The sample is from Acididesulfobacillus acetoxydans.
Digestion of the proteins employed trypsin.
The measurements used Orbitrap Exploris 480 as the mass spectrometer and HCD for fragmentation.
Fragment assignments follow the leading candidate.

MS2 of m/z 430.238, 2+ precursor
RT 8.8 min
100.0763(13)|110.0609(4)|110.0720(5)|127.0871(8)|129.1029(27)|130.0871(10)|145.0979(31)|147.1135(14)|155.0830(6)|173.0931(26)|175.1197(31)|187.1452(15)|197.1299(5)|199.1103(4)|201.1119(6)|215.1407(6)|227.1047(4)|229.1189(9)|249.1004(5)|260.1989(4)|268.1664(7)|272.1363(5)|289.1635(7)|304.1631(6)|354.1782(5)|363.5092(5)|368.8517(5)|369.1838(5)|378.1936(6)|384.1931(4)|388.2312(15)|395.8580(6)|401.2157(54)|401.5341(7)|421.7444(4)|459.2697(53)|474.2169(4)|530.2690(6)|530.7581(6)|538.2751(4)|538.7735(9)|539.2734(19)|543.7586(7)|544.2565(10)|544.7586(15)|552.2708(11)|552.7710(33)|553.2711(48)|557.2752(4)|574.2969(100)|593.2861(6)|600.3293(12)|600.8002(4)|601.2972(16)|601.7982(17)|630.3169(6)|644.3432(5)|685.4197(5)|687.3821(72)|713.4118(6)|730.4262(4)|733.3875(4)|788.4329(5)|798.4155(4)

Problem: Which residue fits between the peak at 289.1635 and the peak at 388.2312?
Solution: The distance between the peaks is 99.0677, which fits the residue mass of valine (V), 99.0684.

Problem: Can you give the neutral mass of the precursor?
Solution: 858.461 Da, from (m/z − 1.00728) × 2.

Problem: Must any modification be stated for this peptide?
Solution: No.

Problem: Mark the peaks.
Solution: 175.1197 is y1 +R | 289.1635 is y2 +N | 388.2312 is y3 +V | 459.2697 is y4 +A | 574.2969 is y5 +D | 687.3821 is y6 +L | 788.4329 is y7 +T | 173.0931 is b2 +AT | 272.1363 is y2-NH3 | 557.2752 is y5-NH3 | 155.0830 is b2-H2O | 268.1664 is b3-H2O | 145.0979 is a2 | 187.1452 is internal-TL-CO | 197.1299 is internal-TL-H2O | 215.1407 is internal-TL | 229.1189 is internal-LD

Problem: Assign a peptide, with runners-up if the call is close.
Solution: ATLDAVNR
Conf.: secure
Close rivals: none in contention

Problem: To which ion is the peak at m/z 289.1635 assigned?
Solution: Peak m/z 289.1635 -> y2: the last 2 residues (NR), charge 1+.

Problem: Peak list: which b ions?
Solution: b2.

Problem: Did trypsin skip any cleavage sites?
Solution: No, none.